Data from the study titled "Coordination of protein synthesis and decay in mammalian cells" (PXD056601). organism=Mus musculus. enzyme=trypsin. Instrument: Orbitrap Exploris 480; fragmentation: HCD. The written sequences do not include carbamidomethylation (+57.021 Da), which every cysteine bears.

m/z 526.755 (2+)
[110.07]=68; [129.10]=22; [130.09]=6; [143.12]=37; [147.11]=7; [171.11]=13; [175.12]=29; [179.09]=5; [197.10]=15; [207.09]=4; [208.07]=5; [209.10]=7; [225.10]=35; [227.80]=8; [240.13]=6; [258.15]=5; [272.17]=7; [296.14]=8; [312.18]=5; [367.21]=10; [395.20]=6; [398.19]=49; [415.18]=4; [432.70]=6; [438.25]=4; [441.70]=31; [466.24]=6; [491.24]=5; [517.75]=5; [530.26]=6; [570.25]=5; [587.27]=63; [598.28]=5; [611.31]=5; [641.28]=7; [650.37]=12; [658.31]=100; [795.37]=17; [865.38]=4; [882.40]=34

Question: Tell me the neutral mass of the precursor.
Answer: A neutral mass of 1051.495 Da follows from (m/z − 1.00728) × 2.

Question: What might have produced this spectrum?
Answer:
1. AVSHAGSMHR | very high

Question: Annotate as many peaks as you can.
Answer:
175.12  y1
312.18  y2
587.27  y5
658.31  y6
795.37  y7
398.19  y7 2+
882.40  y8
441.70  y8 2+
491.24  y9 2+
171.11  b2
258.15  b3
395.20  b4
466.24  b5
570.25  y5-NH3
641.28  y6-NH3
865.38  y8-NH3
432.70  y8-H2O 2+
240.13  b3-H2O
143.12  a2
367.21  a4
438.25  a5
517.75  precursor-H2O 2+
197.10  int. SH-CO
207.09  int. SH-H2O
209.10  int. HA
225.10  int. SH
296.14  int. SHA
110.07  imm. H

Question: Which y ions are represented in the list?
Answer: y1, y2, y5, y6, y7, y8 and y9.

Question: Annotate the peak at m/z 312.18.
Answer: That peak, m/z 312.18, is y2: the last 2 residues (HR), charge 1+.

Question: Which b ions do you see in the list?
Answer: b2, b3, b4 and b5.

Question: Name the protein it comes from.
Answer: Nck-associated protein 1 (Nckap1, P28660), residues 331 to 340.